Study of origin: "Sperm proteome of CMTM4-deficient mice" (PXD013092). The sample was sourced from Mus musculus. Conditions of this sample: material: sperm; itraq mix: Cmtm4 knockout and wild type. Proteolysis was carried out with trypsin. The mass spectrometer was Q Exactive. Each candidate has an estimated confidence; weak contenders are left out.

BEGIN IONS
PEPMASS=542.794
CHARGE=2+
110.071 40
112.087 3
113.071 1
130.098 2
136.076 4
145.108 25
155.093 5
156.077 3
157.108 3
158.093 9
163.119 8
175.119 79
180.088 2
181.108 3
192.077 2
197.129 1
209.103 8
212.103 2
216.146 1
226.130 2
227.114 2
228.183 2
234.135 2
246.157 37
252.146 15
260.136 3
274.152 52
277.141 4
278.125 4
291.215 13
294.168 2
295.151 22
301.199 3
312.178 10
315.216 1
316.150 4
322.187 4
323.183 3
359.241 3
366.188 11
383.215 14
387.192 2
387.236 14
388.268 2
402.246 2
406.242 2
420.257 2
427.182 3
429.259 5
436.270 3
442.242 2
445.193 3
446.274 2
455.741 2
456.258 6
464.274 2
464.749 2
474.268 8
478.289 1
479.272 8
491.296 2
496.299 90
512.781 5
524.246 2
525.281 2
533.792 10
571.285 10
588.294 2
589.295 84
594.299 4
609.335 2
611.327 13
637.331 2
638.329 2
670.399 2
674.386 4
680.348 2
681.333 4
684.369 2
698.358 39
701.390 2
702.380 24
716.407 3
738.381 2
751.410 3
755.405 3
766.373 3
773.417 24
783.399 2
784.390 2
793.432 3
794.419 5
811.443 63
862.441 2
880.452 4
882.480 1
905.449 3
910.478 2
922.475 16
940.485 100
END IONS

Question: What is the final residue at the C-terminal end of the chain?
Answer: Arginine, i.e. R.

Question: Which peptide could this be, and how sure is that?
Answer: [+144.1021]-ELSDIAHR
Estimated probability: 99%

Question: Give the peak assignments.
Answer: 496.299 y4; 589.295 b4; 175.119 y1; 811.443 y7; 274.152 b1; 110.071 imm. H; 698.358 y6; 246.157 a1; 145.108 cleaved tag; 773.417 b6; 702.380 b5; 295.151 y2-NH3; 387.236 b2; 383.215 y3; 611.327 y5; 366.188 y3-NH3; 312.178 y2; 571.285 b4-H2O; 533.792 prec-H2O^2+; 158.093 y1-NH3; 209.103 internal AH; 474.268 b3; 479.272 y4-NH3; 456.258 b3-H2O; 794.419 y7-NH3; 322.187 internal IAH; 674.386 a5; 594.299 y5-NH3; 681.333 y6-NH3; 316.150 internal LSD; 359.241 a2; 793.432 y7-H2O; 157.108 y1-H2O; 755.405 b6-H2O; 112.087 imm. R-NH3; 181.108 internal AH-CO; 455.741 b7^2+; 446.274 a3; 910.478 b7; 294.168 y2-H2O; 680.348 y6-H2O; 684.369 b5-H2O; 478.289 y4-H2O; 882.480 a7

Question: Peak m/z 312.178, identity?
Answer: The peak at m/z 312.178 is the ion y2, which here means the last 2 residues (HR), charge 1+.

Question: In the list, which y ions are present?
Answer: y1, y2, y3, y4, y5, y6 and y7.